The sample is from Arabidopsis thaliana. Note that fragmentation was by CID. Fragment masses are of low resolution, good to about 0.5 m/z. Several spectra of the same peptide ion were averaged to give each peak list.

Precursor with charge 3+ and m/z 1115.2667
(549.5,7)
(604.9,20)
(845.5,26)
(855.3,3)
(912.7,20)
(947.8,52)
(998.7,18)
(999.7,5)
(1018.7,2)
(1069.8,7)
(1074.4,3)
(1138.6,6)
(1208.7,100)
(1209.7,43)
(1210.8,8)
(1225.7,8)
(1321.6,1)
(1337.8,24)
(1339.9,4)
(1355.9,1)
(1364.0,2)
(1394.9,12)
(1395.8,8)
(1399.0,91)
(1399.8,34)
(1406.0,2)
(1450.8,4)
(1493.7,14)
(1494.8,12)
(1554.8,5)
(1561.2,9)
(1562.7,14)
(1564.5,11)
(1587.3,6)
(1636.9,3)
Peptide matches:
* (itraq8)-SFGTTISPWIVTLDALEPFGC(cam)QAPK(itraq8) [0.90]
Modifications: an iTRAQ 8-plex tag on the N-terminus, carbamidomethylation on C21 and an iTRAQ 8-plex tag on K25
Molecular formula: C140[13C]14H239N35[15N]2O43S
Backbone bonds with an ion: 7 of 24
Taxon: Arabidopsis thaliana
Annotated peaks:
* 1208.7 = y8
* 1399.0 = b23²⁺
* 947.8 = b15²⁺
* 1209.7 = y8 iso1
* 845.5 = b13-H2O²⁺
* 1337.8 = y9
* 604.9 = y8²⁺
* 998.7 = b7
* 1394.9 = b10
* 1395.8 = b10 iso1
* 999.7 = b7 iso1
* 1450.8 = y10
* 1636.9 = y12